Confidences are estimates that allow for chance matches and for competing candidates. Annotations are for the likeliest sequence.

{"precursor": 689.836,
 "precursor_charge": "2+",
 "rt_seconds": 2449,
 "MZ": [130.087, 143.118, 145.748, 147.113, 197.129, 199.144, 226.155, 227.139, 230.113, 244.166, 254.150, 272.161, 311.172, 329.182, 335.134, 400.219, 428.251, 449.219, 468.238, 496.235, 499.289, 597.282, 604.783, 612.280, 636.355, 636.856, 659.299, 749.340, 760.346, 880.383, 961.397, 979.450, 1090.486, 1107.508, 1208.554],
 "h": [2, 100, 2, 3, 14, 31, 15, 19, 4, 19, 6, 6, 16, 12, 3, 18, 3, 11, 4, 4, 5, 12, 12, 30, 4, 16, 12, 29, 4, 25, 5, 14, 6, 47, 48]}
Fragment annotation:
y1 +K	147.113
y4 +GNM	449.219
y5 +Y	612.280
y6 +H	749.340
y7 +M	880.383
y8 +V	979.450
y10 +GA	1107.508
y11 +T	1208.554
y11^2	604.783
b2 +[+57.0215]-LT	272.161
b3 +G	329.182
b4 +A	400.219
b5 +V	499.289
y1-NH3	130.087
y10-NH3	1090.486
b2-H2O	254.150
b3-H2O	311.172
a1	143.118
a2	244.166
int(TGA)	230.113
int(YGN)	335.134
Proposed peptide: [+57.0215]-LTGAVMHYGNMK
Assignment confidence: likely
Lower-ranked matches: -

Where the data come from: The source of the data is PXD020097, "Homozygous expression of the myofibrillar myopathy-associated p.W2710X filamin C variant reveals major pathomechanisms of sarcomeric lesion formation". Material from Mus musculus was analysed. Sample conditions: material: soleus muscle fiber sarcoplasm, laser-microdissected; extract: tryptic digest. Protease: trypsin. Acquired on Q Exactive.